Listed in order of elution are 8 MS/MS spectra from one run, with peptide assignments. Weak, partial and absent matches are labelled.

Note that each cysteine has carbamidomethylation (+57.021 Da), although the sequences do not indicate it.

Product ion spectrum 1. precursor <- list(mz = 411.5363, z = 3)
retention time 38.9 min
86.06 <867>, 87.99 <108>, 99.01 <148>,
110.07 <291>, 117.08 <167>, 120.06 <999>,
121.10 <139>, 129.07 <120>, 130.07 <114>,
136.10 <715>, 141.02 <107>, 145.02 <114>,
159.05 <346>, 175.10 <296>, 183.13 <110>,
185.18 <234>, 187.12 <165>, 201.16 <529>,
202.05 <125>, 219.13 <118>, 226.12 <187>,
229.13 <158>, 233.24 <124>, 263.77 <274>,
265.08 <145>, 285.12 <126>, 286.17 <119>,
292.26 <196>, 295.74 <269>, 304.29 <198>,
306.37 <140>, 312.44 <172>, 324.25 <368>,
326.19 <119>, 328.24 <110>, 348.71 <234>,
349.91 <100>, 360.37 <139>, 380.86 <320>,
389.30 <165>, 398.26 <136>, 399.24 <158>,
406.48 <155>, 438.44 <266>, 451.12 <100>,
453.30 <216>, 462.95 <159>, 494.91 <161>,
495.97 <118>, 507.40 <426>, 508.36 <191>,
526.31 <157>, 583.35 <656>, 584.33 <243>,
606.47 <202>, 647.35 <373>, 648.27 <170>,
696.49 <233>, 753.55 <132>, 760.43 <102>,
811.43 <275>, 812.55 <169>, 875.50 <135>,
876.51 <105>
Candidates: {"GSVLDIGHM[+15.9949]MR at M+1": "85%", "GSVLDIGHMM[+15.9949]R at M+1": "15%"}
Backbone bonds with an ion: 8 of 10 | Residues whose order the peaks leave open: G1-S2, G7-H8
Peak assignments (first sequence):
  86.06 immonium L/I
  110.07 immonium H
  117.08 a2
  145.02 b2
  175.10 y1
  226.12 b3-H2O
  306.37 y2
  324.25 y5²⁺
  380.86 y6²⁺
  438.44 y7²⁺
  453.30 y3
  494.91 y8²⁺
  647.35 y5
  648.27 y5 iso1
  760.43 y6
  875.50 y7

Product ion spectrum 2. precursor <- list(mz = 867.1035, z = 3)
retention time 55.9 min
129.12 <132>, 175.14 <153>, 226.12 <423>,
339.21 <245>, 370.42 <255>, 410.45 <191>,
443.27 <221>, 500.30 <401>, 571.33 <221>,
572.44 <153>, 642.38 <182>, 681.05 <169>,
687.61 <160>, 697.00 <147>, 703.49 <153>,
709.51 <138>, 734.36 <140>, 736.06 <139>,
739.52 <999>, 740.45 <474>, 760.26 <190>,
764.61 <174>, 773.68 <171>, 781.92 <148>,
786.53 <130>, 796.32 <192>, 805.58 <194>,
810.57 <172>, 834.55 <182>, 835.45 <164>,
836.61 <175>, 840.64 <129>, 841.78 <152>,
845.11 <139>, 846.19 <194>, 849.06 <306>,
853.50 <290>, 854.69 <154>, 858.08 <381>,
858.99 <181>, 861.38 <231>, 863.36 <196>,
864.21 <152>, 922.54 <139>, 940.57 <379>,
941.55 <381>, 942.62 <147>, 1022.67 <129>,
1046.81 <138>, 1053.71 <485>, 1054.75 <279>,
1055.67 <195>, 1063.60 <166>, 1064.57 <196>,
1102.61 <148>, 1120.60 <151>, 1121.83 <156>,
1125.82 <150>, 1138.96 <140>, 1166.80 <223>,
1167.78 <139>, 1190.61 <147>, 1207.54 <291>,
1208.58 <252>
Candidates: {"GLENSKGDVYGSPQILSNPAAGPGGGR at M+1": "98%"}
Backbone bonds with an ion: 13 of 26 | Residues whose order the peaks leave open: G1-Y10, P13-Q14, P23-G26
Peak assignments:
  175.14 y1
  370.42 y9²⁺
  443.27 y5
  500.30 y6
  571.33 y7
  642.38 y8
  687.61 y15-H2O²⁺
  739.52 y9
  740.45 y9 iso1
  764.61 b15-H2O²⁺
  773.68 b15²⁺
  853.50 y10
  854.69 y10 iso1
  922.54 y11-H2O
  940.57 y11
  1053.71 y12
  1054.75 y12 iso1
  1063.60 b10
  1102.61 b11-H2O
  1120.60 b11
  1166.80 y13
  1167.78 y13 iso1
  1190.61 b12-NH3
  1207.54 b12
  1208.58 b12 iso1

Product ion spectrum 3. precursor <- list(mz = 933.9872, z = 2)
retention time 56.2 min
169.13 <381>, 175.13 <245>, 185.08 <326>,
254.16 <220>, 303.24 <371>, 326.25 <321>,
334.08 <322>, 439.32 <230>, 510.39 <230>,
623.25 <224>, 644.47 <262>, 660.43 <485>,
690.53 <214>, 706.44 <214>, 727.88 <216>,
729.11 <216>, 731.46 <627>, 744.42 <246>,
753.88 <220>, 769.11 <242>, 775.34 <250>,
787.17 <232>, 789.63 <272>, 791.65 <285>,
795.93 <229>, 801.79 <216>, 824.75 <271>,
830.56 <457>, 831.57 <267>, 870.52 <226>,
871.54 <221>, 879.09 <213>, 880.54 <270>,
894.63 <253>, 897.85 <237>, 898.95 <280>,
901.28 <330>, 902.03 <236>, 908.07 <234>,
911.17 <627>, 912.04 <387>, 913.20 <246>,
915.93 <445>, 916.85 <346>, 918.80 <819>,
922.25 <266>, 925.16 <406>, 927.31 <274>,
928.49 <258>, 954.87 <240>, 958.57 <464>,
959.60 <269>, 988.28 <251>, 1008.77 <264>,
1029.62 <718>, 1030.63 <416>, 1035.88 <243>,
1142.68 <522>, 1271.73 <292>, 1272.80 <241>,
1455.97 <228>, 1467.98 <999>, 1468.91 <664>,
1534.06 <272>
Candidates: {"LASQPVELAQVAGANN[+0.9840]GAR": "95%"}
Backbone bonds with an ion: 11 of 18 | Residues whose order the peaks leave open: L1-A2, S3-Q4, P5-V6, G13-N16, G17-A18
Peak assignments:
  175.13 y1
  185.08 b2
  254.16 b3-H2O
  303.24 y3
  660.43 y7
  731.46 y8
  789.63 y16-H2O²⁺
  830.56 y9
  831.57 y9 iso1
  925.16 parent-H2O²⁺
  958.57 y10
  959.60 y10 iso1
  1029.62 y11
  1030.63 y11 iso1
  1142.68 y12
  1271.73 y13
  1272.80 y13 iso1
  1467.98 y15
  1468.91 y15 iso1

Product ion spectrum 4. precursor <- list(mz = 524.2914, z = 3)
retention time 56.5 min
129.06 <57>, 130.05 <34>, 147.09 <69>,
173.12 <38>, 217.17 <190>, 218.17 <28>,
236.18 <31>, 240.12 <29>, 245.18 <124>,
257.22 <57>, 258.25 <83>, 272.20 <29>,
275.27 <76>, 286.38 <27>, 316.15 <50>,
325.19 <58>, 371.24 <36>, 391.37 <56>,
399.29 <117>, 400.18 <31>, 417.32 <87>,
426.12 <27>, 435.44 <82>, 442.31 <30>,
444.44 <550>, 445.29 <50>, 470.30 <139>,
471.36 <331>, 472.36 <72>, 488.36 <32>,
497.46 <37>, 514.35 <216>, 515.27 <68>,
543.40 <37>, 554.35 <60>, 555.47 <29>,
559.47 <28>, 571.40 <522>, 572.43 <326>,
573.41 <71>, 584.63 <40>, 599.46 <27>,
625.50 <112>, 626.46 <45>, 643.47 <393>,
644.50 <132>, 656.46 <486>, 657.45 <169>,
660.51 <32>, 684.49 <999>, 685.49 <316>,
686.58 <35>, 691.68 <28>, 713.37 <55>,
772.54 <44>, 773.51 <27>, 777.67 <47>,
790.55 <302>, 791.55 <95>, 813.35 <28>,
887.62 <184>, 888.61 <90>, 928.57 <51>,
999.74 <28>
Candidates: {"RLEN[+0.9840]GLPFATPVQK": "95%"}
Backbone bonds with an ion: 10 of 13 | Residues whose order the peaks leave open: R1-E3, Q13-K14
Peak assignments:
  257.22 y2-H2O
  275.27 y2
  371.24 a3
  391.37 b7²⁺
  399.29 b3
  400.18 b3 iso1
  435.44 y8-H2O²⁺
  444.44 y8²⁺
  471.36 y4
  472.36 y4 iso1
  514.35 b4
  515.27 b4 iso1
  543.40 a5
  571.40 b5
  572.43 y5
  573.41 y5 iso1
  599.46 b11²⁺
  625.50 y6-H2O
  643.47 y6
  644.50 y6 iso1
  656.46 a6
  684.49 b6
  685.49 b6 iso1
  772.54 y7-H2O
  790.55 y7
  791.55 y7 iso1
  887.62 y8
  888.61 y8 iso1
  928.57 b8
  999.74 b9

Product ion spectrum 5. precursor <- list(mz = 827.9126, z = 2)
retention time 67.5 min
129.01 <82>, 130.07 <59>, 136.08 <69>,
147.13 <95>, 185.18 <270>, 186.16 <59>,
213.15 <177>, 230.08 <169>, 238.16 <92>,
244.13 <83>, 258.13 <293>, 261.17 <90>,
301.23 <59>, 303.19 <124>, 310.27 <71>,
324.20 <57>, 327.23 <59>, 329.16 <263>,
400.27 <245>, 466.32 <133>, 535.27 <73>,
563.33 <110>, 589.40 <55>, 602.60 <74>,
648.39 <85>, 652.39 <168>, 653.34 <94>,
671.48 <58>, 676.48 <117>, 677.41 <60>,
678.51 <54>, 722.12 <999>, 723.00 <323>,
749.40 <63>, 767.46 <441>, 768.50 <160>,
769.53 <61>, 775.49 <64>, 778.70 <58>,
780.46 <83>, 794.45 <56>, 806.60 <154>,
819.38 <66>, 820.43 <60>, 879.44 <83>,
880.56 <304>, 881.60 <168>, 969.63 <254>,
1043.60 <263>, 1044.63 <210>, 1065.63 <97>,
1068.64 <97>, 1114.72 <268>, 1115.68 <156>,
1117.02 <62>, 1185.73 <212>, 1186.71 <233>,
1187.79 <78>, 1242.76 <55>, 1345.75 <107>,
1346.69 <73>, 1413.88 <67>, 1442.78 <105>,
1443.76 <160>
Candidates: {"VLPCAAYLN[+0.9840]GEYGVK": "95%"}
Backbone bonds with an ion: 12 of 14 | Residues whose order the peaks leave open: G10-E11, G13-V14
Peak assignments:
  136.08 immonium Y
  147.13 y1
  185.18 a2
  213.15 b2
  303.19 y3
  310.27 b3
  466.32 y4
  652.39 y6
  653.34 y6 iso1
  722.12 y13²⁺
  749.40 y7-H2O
  767.46 y7
  768.50 y7 iso1
  775.49 b7
  778.70 y14²⁺
  880.56 y8
  881.60 y8 iso1
  1043.60 y9
  1044.63 y9 iso1
  1114.72 y10
  1115.68 y10 iso1
  1185.73 y11
  1345.75 y12
  1346.69 y12 iso1
  1442.78 y13

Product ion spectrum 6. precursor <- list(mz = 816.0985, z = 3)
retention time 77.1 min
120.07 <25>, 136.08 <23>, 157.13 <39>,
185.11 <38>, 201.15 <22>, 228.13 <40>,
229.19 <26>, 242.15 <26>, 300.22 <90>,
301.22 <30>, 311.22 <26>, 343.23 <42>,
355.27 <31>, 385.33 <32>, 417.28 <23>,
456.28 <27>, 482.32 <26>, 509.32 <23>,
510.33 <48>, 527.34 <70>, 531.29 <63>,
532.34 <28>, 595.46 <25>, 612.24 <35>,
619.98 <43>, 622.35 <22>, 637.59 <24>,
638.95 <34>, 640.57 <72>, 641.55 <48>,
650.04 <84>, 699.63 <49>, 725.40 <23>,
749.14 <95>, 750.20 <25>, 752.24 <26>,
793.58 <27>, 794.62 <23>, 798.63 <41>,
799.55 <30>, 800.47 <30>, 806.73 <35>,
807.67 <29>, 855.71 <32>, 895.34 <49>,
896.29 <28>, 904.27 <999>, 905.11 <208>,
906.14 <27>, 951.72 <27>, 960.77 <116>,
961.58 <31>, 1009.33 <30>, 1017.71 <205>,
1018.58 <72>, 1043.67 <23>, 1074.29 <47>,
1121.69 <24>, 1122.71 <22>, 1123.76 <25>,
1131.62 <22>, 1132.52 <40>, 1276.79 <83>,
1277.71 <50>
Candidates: {"ALDINLPNVVVPSAGRPSN[+0.9840]NQNR": "55%", "ALDINLPNVVVPSAGRPSNN[+0.9840]QNR": "30%", "ALDINLPNVVVPSAGRPSNNQN[+0.9840]R": "5%"}
Peak assignments (first sequence):
  185.11 b2
  300.22 b3
  385.33 a4
  417.28 y3
  509.32 b5-H2O
  510.33 b5-NH3
  527.34 b5
  531.29 y4
  532.34 y4 iso1
  650.04 y12²⁺
  699.63 y13²⁺
  749.14 y14²⁺
  798.63 y15²⁺
  855.71 y16²⁺
  904.27 y17²⁺
  960.77 y18²⁺
  1017.71 y19²⁺
  1043.67 y9
  1074.29 y20²⁺

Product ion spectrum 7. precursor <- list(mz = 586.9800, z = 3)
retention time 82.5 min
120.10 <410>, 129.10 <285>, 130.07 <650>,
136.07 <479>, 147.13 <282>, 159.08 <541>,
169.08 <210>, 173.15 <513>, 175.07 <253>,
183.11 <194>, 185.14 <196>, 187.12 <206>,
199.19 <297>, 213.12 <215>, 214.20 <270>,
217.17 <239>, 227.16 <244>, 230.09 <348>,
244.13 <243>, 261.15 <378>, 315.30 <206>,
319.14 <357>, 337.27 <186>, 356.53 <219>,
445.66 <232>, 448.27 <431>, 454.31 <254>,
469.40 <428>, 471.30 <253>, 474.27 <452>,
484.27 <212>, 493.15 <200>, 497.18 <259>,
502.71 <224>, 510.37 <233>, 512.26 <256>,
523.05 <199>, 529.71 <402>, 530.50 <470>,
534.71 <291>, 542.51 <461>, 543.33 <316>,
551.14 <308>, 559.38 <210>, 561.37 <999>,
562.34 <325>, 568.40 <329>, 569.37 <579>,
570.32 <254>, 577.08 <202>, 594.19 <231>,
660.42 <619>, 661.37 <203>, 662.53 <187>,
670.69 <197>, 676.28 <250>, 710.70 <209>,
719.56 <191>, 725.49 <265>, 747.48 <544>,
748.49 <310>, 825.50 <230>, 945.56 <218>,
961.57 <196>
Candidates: {"QILVGGAADWSVLEGSR at M+1": "99%"}
Backbone bonds with an ion: 9 of 16 | Residues whose order the peaks leave open: Q1-V4, A7-D9, G15-S16
Peak assignments:
  159.08 immonium W
  175.07 y1
  214.20 a2
  319.14 y3
  337.27 b3-H2O
  448.27 y4
  454.31 b4
  561.37 y5
  562.34 y5 iso1
  568.40 b6
  660.42 y6
  661.37 y6 iso1
  747.48 y7
  748.49 y7 iso1
  825.50 b9

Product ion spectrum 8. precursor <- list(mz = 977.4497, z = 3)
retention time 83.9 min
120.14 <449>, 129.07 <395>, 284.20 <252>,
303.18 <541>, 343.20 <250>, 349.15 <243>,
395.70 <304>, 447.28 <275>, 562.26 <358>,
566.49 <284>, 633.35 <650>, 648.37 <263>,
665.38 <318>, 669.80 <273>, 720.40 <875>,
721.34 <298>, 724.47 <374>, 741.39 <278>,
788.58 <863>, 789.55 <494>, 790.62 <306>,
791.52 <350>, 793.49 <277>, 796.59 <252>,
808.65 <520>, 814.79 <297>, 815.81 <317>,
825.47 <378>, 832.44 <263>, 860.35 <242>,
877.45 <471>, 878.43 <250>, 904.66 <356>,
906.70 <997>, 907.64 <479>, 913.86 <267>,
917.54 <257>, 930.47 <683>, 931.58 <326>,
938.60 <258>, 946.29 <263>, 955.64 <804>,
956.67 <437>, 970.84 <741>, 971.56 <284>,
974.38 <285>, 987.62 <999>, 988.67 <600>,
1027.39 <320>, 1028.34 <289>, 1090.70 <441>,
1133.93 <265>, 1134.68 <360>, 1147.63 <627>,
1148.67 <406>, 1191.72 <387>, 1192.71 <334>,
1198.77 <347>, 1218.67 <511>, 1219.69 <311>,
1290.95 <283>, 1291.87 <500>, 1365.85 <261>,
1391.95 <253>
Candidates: {"SNM[+15.9949]WENVLKPGEYFACGPLSASGDGAR at M+1": "98%"}
Backbone bonds with an ion: 13 of 26 | Residues whose order the peaks leave open: S1-M3, W4-E5, N6-V7, P10-F14, P18-L19, S22-D24, G25-R27
Peak assignments:
  120.14 immonium F
  303.18 y3
  349.15 b3
  562.26 y6
  633.35 y7
  720.40 y8
  721.34 y8 iso1
  860.35 b7-NH3
  877.45 b7
  878.43 b7 iso1
  906.70 y18²⁺
  930.47 y10
  931.58 y10 iso1
  970.84 y19²⁺
  971.56 parent-H2O³⁺
  987.62 y11
  988.67 y11 iso1
  1027.39 y20²⁺
  1133.93 y22²⁺
  1147.63 y12
  1148.67 y12 iso1
  1218.67 y13
  1219.69 y13 iso1
  1290.95 y24²⁺

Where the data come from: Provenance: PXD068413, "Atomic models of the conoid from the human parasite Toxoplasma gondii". Sample species: Toxoplasma gondii. Proteins were cut into peptides with trypsin. Instrument = Orbitrap Eclipse. Low-resolution MS/MS; allow 0.5 m/z on fragment masses.